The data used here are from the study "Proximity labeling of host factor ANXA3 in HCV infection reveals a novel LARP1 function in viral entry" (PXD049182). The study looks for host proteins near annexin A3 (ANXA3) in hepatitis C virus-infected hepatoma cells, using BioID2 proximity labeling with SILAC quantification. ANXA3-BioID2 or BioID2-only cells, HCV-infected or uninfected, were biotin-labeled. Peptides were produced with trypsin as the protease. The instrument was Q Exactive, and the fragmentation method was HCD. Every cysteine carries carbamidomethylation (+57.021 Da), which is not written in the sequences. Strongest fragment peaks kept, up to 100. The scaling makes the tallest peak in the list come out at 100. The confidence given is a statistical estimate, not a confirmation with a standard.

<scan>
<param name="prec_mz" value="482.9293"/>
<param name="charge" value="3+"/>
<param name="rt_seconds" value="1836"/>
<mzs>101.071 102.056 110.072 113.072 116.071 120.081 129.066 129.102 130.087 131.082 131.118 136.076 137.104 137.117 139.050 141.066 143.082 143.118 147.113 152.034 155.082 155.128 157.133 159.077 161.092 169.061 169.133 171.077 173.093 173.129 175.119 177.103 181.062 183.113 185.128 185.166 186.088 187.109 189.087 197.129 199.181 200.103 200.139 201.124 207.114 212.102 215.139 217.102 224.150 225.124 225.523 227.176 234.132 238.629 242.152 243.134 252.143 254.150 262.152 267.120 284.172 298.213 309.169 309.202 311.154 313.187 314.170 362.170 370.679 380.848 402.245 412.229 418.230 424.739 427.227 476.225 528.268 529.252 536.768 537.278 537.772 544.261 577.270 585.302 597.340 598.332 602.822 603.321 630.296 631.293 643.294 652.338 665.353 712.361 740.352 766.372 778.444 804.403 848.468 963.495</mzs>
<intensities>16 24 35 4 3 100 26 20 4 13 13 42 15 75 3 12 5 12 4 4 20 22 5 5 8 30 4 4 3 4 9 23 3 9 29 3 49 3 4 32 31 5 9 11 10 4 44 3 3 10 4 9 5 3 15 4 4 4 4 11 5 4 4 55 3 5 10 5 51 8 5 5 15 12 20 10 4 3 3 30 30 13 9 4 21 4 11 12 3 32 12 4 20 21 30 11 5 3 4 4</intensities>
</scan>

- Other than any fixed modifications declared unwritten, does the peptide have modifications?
  Yes. Modification(s): a heavy SILAC label on K6 and a heavy SILAC label on R12.

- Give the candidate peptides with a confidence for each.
  EILQDK(+8.01)DGLNQR(+10.01) - near certain

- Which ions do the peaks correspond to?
  101.071 imm. Q, 102.056 a1, 185.128 y1, 215.139 a2, 225.124 b2-H2O, 243.134 b2, 262.152 y4-NH3++, 313.187 y2, 424.739 y7++, 427.227 y3, 537.278 y9-H2O++, 537.772 y9-NH3++, 597.340 y5, 602.822 y10++, 603.321 y10++ M+1, 712.361 y6, 848.468 y7, 963.495 y8

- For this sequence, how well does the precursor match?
  Calculation gives m/z 482.9271, hence an error of +4.7 ppm.

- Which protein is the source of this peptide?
  Nucleolar protein 6 (NOL6, Q9H6R4, Homo sapiens), residues 187 to 198.